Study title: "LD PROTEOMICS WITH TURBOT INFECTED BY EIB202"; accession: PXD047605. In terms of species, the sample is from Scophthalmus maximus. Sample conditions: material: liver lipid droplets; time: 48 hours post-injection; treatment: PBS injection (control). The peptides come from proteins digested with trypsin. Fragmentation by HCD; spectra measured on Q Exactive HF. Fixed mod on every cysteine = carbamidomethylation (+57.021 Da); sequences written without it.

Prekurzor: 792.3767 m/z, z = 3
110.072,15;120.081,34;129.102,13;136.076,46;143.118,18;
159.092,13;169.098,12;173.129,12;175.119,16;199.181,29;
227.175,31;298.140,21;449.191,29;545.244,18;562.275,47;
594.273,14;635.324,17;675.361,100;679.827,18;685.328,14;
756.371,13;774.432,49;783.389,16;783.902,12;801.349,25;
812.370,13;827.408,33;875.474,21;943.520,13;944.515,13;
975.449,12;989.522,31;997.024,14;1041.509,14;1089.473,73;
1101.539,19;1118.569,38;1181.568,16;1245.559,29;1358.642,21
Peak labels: 175.119 -> y1 +R, 449.191 -> y3 +CN, 562.275 -> y4 +L, 675.361 -> y5 +L, 774.432 -> y6 +V, 875.474 -> y7 +T, 989.522 -> y8 +N, 1118.569 -> y9 +E, 812.370 -> b7, 1089.473 -> b9 +YN, 545.244 -> y4-NH3, 1101.539 -> y9-NH3, 635.324 -> y11-NH3²⁺, 169.098 -> PA internal, 199.181 -> LL-CO internal, 227.175 -> LL internal, 298.140 -> PAE internal, 120.081 -> immonium F, 136.076 -> immonium Y
Interpretation: FPVFSM[+15.9949]SYNPAENTVLLCNR
Certainty: 99%
Chemical formula: C105H159N27O32S2 | Intensity explained: 65% | Bonds covered: 10 of 19 | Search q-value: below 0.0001 | Observed mass: 2374.108 Da